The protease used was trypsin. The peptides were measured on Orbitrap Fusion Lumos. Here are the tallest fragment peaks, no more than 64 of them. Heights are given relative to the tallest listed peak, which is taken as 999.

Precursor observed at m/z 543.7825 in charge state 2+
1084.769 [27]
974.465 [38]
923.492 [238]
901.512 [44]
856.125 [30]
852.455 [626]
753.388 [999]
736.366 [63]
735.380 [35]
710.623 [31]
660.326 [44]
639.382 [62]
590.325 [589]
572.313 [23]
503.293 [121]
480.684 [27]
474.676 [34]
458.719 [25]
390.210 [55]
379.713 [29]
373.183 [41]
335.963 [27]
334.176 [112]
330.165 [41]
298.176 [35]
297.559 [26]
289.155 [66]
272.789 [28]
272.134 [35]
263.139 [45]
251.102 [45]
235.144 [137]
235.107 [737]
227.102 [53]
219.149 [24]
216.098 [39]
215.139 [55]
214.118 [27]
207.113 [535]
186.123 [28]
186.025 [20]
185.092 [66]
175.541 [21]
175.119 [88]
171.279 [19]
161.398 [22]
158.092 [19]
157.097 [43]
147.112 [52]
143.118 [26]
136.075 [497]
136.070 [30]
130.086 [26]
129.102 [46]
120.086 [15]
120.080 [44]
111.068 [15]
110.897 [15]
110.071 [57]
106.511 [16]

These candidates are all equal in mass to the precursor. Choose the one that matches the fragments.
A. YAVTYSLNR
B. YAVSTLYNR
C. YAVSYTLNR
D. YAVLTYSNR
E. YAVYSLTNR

E = YAVYSLTNR. How many b and y ions does each candidate match? 6 for A, 6 for B, 7 for C, 6 for D and 9 for E.

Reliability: secure, 99%
Identified fragments: 136.075 -> immonium Y, 158.092 -> y1-NH3, 175.119 -> y1, 207.113 -> a2, 215.139 -> internal LT, 216.098 -> internal TN, 235.107 -> b2, 235.144 -> internal VY-CO, 251.102 -> internal YS, 263.139 -> internal VY, 272.134 -> y2-NH3, 334.176 -> b3, 373.183 -> y3-NH3, 390.210 -> y3, 503.293 -> y4, 572.313 -> y5-H2O, 590.325 -> y5, 735.380 -> y6-H2O, 736.366 -> y6-NH3, 753.388 -> y6, 852.455 -> y7, 923.492 -> y8